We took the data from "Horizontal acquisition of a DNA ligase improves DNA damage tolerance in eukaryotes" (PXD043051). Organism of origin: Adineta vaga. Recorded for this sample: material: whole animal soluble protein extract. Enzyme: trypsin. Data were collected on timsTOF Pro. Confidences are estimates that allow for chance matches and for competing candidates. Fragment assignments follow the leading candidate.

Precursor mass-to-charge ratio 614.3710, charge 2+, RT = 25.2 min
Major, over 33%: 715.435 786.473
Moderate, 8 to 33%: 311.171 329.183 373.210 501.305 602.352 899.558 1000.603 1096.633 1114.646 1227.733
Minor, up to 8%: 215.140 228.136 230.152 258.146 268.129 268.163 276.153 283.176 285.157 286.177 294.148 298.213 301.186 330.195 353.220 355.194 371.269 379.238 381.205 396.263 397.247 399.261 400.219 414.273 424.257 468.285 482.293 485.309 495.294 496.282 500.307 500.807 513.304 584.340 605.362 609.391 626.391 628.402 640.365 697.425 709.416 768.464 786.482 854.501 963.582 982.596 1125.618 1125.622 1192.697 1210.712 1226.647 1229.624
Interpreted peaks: 276.153: y2 +EK, 373.210: y3 +P, 501.305: y4 +K, 602.352: y5 +T, 715.435: y6 +L, 786.473: y7 +A, 899.558: y8 +I, 1000.603: y9 +T, 500.807: y9++, 1114.646: y10 +N, 228.136: b2 +LN, 329.183: b3 +T, 513.304: b5 +IA, 626.391: b6 +L, 258.146: y2-H2O, 355.194: y3-H2O, 584.340: y5-H2O, 697.425: y6-H2O, 768.464: y7-H2O, 982.596: y9-H2O, 1096.633: y10-H2O, 311.171: b3-H2O, 424.257: b4-H2O, 495.294: b5-H2O, 496.282: b5-NH3, 468.285: b9-NH3++, 301.186: a3, 485.309: a5, 605.362: parent-H2O++, 1227.733: parent, 215.140: TI internal, 230.152: TK internal, 286.177: TIA internal, 298.213: IAL internal, 399.261: TIAL internal, 400.219: NTIA internal, 414.273: ALTK internal
ID: LNTIALTKPEK (prob. 0.99)
Formula: C55H98N14O17 | Theoretical neutral mass: 1226.7234 Da | Precursor error: +3.3 ppm | Matched intensity: 85%